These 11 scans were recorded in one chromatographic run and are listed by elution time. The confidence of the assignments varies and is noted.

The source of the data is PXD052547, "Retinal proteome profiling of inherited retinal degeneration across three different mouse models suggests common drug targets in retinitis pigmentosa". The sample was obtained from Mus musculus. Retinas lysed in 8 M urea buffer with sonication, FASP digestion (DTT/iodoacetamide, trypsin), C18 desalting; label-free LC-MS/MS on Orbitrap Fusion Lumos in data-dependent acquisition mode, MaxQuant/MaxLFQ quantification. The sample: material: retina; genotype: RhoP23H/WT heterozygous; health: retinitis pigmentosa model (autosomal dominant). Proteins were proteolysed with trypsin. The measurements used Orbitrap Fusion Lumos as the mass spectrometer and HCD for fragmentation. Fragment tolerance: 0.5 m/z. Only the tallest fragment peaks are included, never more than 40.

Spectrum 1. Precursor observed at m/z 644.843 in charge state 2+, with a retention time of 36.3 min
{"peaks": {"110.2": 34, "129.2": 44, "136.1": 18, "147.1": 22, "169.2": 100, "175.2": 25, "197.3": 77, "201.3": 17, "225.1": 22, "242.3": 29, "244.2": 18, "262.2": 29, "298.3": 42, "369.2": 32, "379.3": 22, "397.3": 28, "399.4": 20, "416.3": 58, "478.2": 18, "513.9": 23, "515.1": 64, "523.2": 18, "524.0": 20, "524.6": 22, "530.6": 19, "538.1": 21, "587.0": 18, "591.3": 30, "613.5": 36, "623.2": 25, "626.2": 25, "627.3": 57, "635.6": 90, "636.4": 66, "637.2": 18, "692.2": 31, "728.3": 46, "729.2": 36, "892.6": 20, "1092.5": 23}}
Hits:
1) PVTVTVTNNTDK 99%
Assignments: 129.2 y1-H2O | 147.1 y1 | 169.2 a2 | 197.3 b2 | 244.2 y2-H2O | 262.2 y2 | 298.3 b3 | 379.3 b4-H2O | 397.3 b4 | 591.3 y5 | 635.6 precursor-H2O++ | 692.2 y6 | 892.6 y8 | 1092.5 y10

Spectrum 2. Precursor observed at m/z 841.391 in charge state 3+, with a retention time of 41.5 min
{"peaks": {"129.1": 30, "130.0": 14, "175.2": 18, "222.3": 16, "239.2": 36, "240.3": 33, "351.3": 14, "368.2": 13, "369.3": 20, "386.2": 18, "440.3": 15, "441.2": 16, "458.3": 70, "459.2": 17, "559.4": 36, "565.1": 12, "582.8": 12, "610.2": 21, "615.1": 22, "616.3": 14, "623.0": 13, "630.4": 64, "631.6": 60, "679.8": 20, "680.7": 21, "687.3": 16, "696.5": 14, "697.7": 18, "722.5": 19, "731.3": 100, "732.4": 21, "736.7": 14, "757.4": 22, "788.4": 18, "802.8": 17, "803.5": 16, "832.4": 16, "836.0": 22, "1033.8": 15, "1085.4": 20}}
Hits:
1) QKEAGLS[+79.9663]QSHDDLSNTTATPSVR 50%
2) QKEAGLSQS[+79.9663]HDDLSNTTATPSVR 35%
3) QKEAGLSQSHDDLS[+79.9663]NTTATPSVR 5%
The fragments leave the site open.
Assignments, assuming the first: 129.1 b2++ | 175.2 y1 | 239.2 b2-H2O | 368.2 b3-H2O | 369.3 b3-NH3 | 386.2 b3 | 440.3 b4-NH3 or y4-H2O | 441.2 y4-NH3 | 458.3 y4 | 459.2 y4 isotope | 559.4 y5 | 630.4 y6 | 696.5 b13-H3PO4++ | 731.3 y7 | 732.4 y7 isotope | 757.4 y14++ | 832.4 y8 | 1033.8 y19++

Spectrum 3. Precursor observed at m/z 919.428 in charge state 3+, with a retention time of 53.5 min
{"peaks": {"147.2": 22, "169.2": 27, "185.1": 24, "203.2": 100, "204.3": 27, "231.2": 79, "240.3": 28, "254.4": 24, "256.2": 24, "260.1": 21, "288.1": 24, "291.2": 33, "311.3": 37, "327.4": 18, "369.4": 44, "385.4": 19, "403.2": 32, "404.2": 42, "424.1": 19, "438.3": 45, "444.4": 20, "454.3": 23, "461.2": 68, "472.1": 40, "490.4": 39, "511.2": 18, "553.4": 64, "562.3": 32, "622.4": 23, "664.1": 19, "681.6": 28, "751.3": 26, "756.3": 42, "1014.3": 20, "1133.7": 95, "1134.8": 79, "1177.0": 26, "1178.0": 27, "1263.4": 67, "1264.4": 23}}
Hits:
1) TEGDSPAAALSPQMHQEPVQQDFSGK at M+1 85%
Assignments: 147.2 y1 | 203.2 a2 | 231.2 b2 | 260.1 a3 | 288.1 b3 | 291.2 y3 | 385.4 b4-H2O | 403.2 b4 | 438.3 y4 | 490.4 b5 | 511.2 y13+++ | 553.4 y5 | 681.6 y6 | 756.3 y21+++ | 1014.3 y18++ | 1133.7 y21++ | 1177.0 y22++ | 1263.4 y24++

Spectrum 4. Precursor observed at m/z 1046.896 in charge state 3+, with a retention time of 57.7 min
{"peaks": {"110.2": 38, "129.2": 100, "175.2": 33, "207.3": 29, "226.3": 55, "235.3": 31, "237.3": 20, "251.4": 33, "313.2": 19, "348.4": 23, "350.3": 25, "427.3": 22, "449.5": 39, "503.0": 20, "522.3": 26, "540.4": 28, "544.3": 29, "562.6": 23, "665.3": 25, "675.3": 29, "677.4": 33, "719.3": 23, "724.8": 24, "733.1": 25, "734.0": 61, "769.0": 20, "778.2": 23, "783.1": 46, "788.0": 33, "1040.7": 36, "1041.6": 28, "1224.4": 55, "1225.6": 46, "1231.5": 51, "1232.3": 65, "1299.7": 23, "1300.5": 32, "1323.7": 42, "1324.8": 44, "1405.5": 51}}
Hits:
1) SNKPIHTIILN[+0.9840]PHVHLVGDDAAC[+57.0215]IAYIR 80%
2) SNKPIHTIILNPHVHLVGDDAAC[+57.0215]IAYIR at M+1 15%
The extra dalton could be deamidation or an isotope peak.
Assignments, assuming the first: 110.2 imm(H) | 175.2 y1 | 226.3 y3++ | 313.2 b3-NH3 | 427.3 b4 | 503.0 b9++ | 522.3 y4 | 540.4 b5 | 665.3 b12++ | 677.4 b6 | 719.3 y13++ | 734.0 b13++ | 1224.4 y11 | 1225.6 y11 isotope | 1231.5 y22++ | 1300.5 y23++ | 1323.7 y12 | 1324.8 y12 isotope | 1405.5 y25++

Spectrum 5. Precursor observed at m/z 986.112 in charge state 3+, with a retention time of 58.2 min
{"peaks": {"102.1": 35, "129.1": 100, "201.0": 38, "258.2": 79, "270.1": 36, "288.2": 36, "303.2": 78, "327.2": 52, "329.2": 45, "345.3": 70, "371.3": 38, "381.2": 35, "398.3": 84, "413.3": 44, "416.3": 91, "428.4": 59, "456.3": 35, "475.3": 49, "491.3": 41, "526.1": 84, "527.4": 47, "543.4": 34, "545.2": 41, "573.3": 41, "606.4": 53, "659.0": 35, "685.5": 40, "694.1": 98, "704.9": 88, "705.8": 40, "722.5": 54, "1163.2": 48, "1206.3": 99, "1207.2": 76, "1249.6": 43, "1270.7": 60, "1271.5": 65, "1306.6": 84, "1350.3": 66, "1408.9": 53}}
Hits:
1) GAESAESADAAIMNNDPNFTETIDESKK at M+1 40%
2) GAESAESADAAIMN[+0.9840]NDPNFTETIDESKK 20%
3) GAESAESADAAIMNN[+0.9840]DPNFTETIDESKK 20%
Assignments, assuming the first: 129.1 b2 | 258.2 b3 | 327.2 b4-H2O | 345.3 b4 | 398.3 b5-H2O | 416.3 b5 | 491.3 y4 | 545.2 b6 | 606.4 y5 | 1206.3 y22++ | 1270.7 y23++ | 1408.9 y12

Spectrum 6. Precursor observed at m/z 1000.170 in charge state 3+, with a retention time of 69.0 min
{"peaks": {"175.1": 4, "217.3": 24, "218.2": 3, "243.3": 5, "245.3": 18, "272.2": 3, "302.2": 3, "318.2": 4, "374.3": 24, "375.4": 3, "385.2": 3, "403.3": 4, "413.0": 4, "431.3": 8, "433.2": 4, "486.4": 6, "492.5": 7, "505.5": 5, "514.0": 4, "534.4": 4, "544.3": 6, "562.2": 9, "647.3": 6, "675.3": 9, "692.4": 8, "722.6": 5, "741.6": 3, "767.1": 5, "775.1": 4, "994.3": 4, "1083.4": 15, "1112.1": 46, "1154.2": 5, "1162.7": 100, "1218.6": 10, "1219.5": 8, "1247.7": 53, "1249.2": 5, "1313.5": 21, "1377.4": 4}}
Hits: unidentified

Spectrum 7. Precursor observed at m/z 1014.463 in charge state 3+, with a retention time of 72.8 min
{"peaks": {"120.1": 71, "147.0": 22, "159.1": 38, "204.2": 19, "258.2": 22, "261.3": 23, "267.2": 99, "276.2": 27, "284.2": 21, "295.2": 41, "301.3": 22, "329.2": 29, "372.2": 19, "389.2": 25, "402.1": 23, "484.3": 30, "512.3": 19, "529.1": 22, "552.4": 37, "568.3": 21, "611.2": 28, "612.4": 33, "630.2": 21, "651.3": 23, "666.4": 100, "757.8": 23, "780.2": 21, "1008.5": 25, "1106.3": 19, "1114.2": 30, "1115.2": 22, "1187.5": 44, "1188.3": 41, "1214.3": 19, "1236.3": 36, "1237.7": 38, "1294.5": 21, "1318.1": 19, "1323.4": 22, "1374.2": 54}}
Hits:
1) FFTGDVFGYHGYTFAN[+0.9840]LGEHEFVEEK 55%
2) FFTGDVFGYHGYTFANLGEHEFVEEK at M+1 15%
The extra dalton could be deamidation or an isotope peak.
Assignments, assuming the first: 120.1 imm(F) | 147.0 y1 | 258.2 y2-H2O | 267.2 a2 | 276.2 y2 | 295.2 b2 | 552.4 y9++ | 568.3 b5 | 651.3 y5 | 666.4 y11++ | 780.2 y6 | 1008.5 precursor-H2O+++ | 1237.7 y21++ | 1323.4 y23++ | 1374.2 y24++

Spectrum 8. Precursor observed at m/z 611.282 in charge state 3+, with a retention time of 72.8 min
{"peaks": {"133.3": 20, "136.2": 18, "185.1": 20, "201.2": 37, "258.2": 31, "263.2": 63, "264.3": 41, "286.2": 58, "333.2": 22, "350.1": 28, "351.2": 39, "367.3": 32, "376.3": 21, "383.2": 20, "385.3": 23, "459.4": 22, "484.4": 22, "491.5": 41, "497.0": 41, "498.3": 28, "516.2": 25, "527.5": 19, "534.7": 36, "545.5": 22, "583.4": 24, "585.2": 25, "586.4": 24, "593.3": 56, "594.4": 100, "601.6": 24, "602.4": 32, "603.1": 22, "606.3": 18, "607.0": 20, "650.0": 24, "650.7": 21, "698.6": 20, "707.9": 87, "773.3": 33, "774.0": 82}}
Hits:
1) DGIMDSC[+57.0215]APWLLGMHK at M+1 85%
Assignments: 258.2 a3 | 286.2 b3 | 491.5 y8++ | 516.2 y13+++ | 585.2 y5 | 607.0 y10++ | 707.9 y12++ | 773.3 y13++

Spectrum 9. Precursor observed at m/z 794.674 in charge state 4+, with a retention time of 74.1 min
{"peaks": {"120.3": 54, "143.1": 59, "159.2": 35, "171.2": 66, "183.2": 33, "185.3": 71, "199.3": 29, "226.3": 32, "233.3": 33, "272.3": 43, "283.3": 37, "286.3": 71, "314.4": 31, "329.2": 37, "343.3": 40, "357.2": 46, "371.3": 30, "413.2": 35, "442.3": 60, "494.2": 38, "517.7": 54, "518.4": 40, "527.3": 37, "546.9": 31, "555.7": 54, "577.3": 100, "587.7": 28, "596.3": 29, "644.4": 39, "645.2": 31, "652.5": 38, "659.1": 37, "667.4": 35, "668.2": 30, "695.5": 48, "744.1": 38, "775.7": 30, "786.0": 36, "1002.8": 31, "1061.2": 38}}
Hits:
1) VADALANAAGHLDDLPGALSALSDLHAHK[+43.0058]LR 40%
Assignments: 143.1 a2 | 171.2 b2 | 286.3 b3 | 357.2 b4 | 577.3 y16+++ | 596.3 y4 | 667.4 y5 | 1002.8 y29+++

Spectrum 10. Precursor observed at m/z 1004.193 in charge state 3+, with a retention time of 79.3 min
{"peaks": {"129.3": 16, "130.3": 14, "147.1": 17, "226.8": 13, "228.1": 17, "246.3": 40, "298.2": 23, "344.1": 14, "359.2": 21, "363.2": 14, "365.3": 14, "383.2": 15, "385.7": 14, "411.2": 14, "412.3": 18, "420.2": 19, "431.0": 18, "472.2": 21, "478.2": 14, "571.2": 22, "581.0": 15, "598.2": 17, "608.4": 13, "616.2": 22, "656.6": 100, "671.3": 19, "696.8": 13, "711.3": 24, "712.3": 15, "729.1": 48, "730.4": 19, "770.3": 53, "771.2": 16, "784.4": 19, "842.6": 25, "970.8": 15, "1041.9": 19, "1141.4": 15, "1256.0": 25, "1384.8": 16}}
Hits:
1) SFQGPVLIGSAQGGVNIEDVAAENPEAIVK at M+1 85%
Assignments: 129.3 y1-H2O | 147.1 y1 | 228.1 y2-H2O | 246.3 y2 | 359.2 y3 | 363.2 b3 | 365.3 b7++ | 385.7 y7++ | 412.3 y4-H2O | 420.2 b4 | 571.2 y11++ | 598.2 b6-H2O | 616.2 b6 | 656.6 y6 | 711.3 b7-H2O | 729.1 b7 | 770.3 y7 | 771.2 y7 isotope | 842.6 b8 | 1141.4 y23++ | 1384.8 y13

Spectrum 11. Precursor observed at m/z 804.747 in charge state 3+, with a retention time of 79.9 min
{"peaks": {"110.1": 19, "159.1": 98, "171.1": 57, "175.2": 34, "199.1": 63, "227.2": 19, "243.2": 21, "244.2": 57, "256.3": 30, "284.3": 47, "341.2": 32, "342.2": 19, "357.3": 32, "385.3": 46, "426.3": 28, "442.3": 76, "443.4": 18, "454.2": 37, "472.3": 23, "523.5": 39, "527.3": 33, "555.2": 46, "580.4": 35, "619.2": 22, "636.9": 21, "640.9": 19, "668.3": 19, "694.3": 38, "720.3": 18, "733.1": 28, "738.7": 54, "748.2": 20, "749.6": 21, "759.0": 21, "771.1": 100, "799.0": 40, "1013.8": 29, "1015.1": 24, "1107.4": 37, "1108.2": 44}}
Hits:
1) TPWGIIEVENLNHC[+57.0215]EFALLR at M+1 60%
2) TPWGIIEVEN[+0.9840]LNHC[+57.0215]EFALLR 20%
3) TPWGIIEVENLN[+0.9840]HC[+57.0215]EFALLR 5%
Assignments, assuming the first: 110.1 imm(H) | 159.1 imm(W) | 171.1 a2 | 175.2 y1 | 199.1 b2 | 357.3 a3 | 385.3 b3 | 442.3 b4 | 443.4 b4 isotope | 472.3 y4 | 523.5 y8++ | 580.4 y9++ | 636.9 y10++ | 668.3 b6 | 694.3 y11++ | 738.7 y18+++ | 749.6 y12-H2O++ | 771.1 y19+++ | 1107.4 y18++